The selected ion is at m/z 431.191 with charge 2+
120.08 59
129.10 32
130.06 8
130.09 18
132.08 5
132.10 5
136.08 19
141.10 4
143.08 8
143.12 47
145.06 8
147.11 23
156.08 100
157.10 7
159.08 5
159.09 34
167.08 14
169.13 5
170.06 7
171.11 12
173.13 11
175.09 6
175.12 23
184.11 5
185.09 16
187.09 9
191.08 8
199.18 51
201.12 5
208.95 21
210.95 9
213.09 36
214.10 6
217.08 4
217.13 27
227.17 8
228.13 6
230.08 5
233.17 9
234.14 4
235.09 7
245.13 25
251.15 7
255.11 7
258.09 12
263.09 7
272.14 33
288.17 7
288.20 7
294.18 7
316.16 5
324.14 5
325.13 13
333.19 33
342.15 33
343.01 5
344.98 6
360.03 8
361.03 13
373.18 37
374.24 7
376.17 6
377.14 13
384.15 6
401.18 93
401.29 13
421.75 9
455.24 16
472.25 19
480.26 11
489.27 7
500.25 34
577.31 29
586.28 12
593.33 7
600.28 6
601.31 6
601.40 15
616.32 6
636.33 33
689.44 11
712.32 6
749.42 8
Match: GSMMLWH
Confidence: 98%
Mods: none | Monoisotopic mass: 860.3673 Da | Bond coverage: 5 of 6 | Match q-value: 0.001 | Cleavage: one end was not made by the enzyme
Fragment matches: 145.06 = b2 | 156.08 = y1 | 159.09 = imm W | 258.09 = b3-H2O | 324.14 = y2-H2O | 342.15 = y2 | 455.24 = y3 | 586.28 = y4

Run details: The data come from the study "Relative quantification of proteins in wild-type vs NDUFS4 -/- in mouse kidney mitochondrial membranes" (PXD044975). Sample: Mus musculus. Experimental condition: material: kidney mitochondrial membranes; genotype: wild type; health: healthy; time: age 4-5 weeks. Peptides were produced with trypsin as the protease. Run on Q Exactive HF, fragmented with HCD.